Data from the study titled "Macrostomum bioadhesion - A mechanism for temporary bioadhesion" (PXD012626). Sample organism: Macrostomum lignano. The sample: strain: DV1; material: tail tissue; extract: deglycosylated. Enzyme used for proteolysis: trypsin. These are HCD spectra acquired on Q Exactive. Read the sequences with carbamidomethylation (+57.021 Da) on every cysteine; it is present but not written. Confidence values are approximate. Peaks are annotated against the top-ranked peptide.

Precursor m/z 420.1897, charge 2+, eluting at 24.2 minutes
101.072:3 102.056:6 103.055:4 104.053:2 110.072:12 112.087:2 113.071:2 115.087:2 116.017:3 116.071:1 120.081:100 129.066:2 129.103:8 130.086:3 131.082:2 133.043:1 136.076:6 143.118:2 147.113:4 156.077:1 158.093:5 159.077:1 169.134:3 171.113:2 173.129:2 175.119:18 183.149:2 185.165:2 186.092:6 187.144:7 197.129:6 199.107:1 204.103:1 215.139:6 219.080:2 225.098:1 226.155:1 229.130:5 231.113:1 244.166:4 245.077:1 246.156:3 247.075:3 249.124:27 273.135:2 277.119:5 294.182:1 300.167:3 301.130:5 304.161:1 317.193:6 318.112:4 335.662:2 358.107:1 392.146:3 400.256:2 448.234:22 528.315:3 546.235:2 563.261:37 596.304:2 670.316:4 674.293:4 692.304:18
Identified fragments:
175.119 y1 +R
246.156 y2 +A
317.193 y3 +A
448.234 y4 +M
563.261 y5 +D
692.304 y6 +E
277.119 b2 +FE
392.146 b3 +D
158.093 y1-NH3
229.130 y2-NH3
300.167 y3-NH3
546.235 y5-NH3
674.293 y6-H2O
249.124 a2
219.080 DM-CO internal
245.077 ED internal
247.075 DM internal
318.112 DMA internal
102.056 imm. E
104.053 imm. M
112.087 imm. R-NH3
120.081 imm. F
Shortlist:
1. FEDMAAR (99%)
Chemical formula: C35H54N10O12S
Calculated monoisotopic mass: 838.3643 Da
Error: +0.6 ppm
Explained intensity: 68%
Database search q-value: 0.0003
Observed mass: 838.365 Da